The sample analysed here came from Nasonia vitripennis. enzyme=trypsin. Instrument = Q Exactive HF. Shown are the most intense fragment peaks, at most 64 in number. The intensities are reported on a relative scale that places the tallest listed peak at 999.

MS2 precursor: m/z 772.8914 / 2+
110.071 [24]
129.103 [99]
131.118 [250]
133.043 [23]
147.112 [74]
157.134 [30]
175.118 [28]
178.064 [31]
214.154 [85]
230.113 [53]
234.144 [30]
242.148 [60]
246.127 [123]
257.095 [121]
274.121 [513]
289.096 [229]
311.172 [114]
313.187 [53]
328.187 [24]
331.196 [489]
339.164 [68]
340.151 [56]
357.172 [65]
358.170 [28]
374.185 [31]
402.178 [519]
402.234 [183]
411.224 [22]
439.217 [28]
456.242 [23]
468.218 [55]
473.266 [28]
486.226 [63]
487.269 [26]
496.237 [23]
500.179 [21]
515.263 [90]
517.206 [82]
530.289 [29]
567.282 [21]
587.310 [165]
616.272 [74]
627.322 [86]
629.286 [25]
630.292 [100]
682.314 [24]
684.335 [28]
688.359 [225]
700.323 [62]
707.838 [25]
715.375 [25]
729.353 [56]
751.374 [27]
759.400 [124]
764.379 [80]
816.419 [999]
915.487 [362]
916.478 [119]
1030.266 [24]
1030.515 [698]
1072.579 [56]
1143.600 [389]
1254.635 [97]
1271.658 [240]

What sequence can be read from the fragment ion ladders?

The precursor's neutral mass is 1543.768 Da, given m/z 772.8914 and charge 2+.

The y-ion series, read from the C-terminus, with a start of 19.018 (water plus a proton):
y1 147.112: +128.094 = K
y2 234.144: +87.032 = S
y3 331.196: +97.052 = P
y4 402.234: +71.038 = A
y5 473.266: +71.032 = A
y6 530.289: +57.023 = G
y7 587.310: +57.021 = G
y8 688.359: +101.049 = T
y9 759.400: +71.041 = A
y10 816.419: +57.019 = G
y11 915.487: +99.068 = V
y12 1030.515: +115.028 = D
y13 1143.600: +113.085 = L/I
y14 1271.658: +128.058 = Q
From the last y ion up to MH+: 273.12 = possibly C(+57.02) + L/I, or S + W

The b-ion series, read from the N-terminus, with a start of 1.007 (one proton):
b2 274.121: +273.114 = possibly C(+57.02) + L/I, or S + W
b3 402.178: +128.057 = Q
b4 515.263: +113.085 = L/I
b5 630.292: +115.029 = D
b6 729.353: +99.061 = V

These steps get as far as (273.114 Da)QLDVGATGGAAPSK, leaving the gaps open. I and L are not distinguished.

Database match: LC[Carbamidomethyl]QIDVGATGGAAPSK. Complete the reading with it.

273.114 Da is LC[Carbamidomethyl], whose residues add up to 273.115.
Its calculated mass is 1543.766 Da, and the precursor gives 1543.768.

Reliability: very strong
Peaks accounted for: 129.103 -> y1-H2O | 133.043 -> Imm-C(cam) | 147.112 -> y1 | 214.154 -> internal-QI-CO | 230.113 -> internal-GAT | 234.144 -> y2 | 242.148 -> internal-QI | 246.127 -> a2 | 274.121 -> b2 | 289.096 -> internal-C[Carbamidomethyl]Q | 313.187 -> y3-H2O | 328.187 -> internal-IDV | 331.196 -> y3 | 374.185 -> a3 | 402.178 -> b3 | 402.234 -> y4 | 456.242 -> y5-NH3 | 473.266 -> y5 | 487.269 -> a4 | 515.263 -> b4 | 517.206 -> internal-C[Carbamidomethyl]QID | 530.289 -> y6 | 587.310 -> y7 | 627.322 -> y14-H2O 2+ | 630.292 -> b5 | 688.359 -> y8 | 707.838 -> y15-NH3 2+ | 729.353 -> b6 | 759.400 -> y9 | 764.379 -> p-NH3 2+ | 816.419 -> y10 | 915.487 -> y11 | 1030.515 -> y12 | 1143.600 -> y13 | 1254.635 -> y14-NH3 | 1271.658 -> y14